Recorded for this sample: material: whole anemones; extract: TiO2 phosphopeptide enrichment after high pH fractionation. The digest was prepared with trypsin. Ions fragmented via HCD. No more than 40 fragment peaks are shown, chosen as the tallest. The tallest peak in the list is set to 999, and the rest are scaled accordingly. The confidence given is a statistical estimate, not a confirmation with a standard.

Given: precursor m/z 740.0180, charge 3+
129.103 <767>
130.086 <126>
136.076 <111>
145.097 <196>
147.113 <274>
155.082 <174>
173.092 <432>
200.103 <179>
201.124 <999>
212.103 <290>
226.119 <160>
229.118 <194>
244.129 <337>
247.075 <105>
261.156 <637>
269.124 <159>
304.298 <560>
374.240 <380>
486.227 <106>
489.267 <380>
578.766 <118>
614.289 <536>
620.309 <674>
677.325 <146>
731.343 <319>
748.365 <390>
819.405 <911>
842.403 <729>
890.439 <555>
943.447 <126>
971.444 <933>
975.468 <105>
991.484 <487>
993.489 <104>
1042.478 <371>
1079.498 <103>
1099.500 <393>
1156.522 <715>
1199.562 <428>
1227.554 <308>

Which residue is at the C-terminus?
It is lysine (K).

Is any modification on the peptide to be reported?
No.

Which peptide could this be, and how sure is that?
1. DLNDRLDEAGGATAAQMDLNK (very high)

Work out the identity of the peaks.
{"a2": 201.124, "b8": 971.444, "y7": 819.405, "y1-H2O": 129.103, "b7": 842.403, "b11": 1156.522, "y5": 620.309, "y2": 261.156, "y8": 890.439, "b5": 614.289, "y9": 991.484, "internal AT": 173.092, "a12": 1199.562, "b10": 1099.500, "y6": 748.365, "y3": 374.240, "y4": 489.267, "b9": 1042.478, "y2-NH3": 244.129, "y6-NH3": 731.343, "b12": 1227.554, "y1": 147.113, "internal AT-CO": 145.097, "b2": 229.118, "internal AQ": 200.103, "internal AT-H2O": 155.082, "y1-NH3": 130.086, "a8": 943.447, "b11++": 578.766, "b8++": 486.227, "internal MD": 247.075}